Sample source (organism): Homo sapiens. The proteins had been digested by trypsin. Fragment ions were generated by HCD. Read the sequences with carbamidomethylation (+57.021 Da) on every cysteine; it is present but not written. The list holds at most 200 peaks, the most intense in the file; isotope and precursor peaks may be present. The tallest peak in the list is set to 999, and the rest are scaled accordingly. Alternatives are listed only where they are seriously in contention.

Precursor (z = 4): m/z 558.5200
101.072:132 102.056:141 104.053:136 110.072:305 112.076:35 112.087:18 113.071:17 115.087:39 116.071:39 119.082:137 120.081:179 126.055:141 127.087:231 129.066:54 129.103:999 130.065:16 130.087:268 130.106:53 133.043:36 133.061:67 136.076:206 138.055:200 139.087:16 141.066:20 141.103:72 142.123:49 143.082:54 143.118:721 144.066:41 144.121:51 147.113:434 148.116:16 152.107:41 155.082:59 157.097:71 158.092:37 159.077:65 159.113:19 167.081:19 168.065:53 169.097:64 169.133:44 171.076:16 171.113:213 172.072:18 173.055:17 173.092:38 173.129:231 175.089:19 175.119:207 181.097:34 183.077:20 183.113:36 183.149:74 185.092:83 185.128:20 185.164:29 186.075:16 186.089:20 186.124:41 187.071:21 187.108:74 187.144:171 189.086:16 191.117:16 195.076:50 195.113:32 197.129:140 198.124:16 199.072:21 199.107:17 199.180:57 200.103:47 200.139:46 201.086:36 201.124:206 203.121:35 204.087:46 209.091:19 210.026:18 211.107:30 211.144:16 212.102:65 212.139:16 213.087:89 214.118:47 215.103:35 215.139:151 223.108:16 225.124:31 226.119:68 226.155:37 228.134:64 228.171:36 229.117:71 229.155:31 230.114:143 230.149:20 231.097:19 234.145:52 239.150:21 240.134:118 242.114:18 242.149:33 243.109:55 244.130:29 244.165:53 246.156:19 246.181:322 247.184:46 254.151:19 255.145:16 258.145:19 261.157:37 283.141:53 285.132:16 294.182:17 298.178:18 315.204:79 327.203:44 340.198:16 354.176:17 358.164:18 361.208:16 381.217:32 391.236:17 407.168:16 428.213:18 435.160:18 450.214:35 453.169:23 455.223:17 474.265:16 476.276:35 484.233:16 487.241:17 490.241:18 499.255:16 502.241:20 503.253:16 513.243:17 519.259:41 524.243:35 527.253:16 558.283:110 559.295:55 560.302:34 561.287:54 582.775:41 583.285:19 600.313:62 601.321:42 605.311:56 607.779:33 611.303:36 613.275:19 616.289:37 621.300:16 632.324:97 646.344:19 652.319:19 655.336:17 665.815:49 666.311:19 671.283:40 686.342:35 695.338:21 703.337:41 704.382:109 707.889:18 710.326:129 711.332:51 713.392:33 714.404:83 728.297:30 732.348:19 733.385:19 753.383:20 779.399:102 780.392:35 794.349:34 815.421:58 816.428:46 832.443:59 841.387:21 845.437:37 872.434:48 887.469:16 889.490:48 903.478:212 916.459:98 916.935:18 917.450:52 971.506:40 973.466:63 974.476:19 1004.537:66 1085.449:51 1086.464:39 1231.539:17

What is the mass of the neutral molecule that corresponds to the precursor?
Taking the proton mass 1.00728 off the m/z and then multiplying by 4 gives 2230.051 Da.

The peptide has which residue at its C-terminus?
K, lysine.

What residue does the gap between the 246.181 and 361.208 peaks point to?
Taking the difference yields 115.027, in agreement with aspartate (D), residue mass 115.027.

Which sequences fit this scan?
AVTQKGNAMVEEGHFAAEDVK (confidence 0.90)

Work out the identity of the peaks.
147.113	y1
246.181	y2
361.208	y3
490.241	y4
561.287	y5
632.324	y6
779.399	y7
916.459	y8
973.466	y9
487.241	y9^2
1231.539	y11
616.289	y11^2
665.815	y12^2
611.303	y17^3
171.113	b2
129.103	y1-18
130.087	y1-17
228.171	y2-18
229.155	y2-17
450.214	y8-17^2
607.779	y11-17^2
254.151	b3-18
753.383	b8-17
621.300	b12-17^2
143.118	a2
244.165	a3
243.109	int GNA
358.164	int VEE
101.072	immonium Q
102.056	immonium E
104.053	immonium M
110.072	immonium H
120.081	immonium F
130.106	y1-18 13C
144.121	a2 13C
148.116	y1 13C
247.184	y2 13C
666.311	y12^2 13C
974.476	y9 13C

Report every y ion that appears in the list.
y1, y2, y3, y4, y5, y6, y7, y8, y9, y11, y12 and y17.

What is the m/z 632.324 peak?
Peak m/z 632.324 -> y6: the last 6 residues (AAEDVK), charge 1+.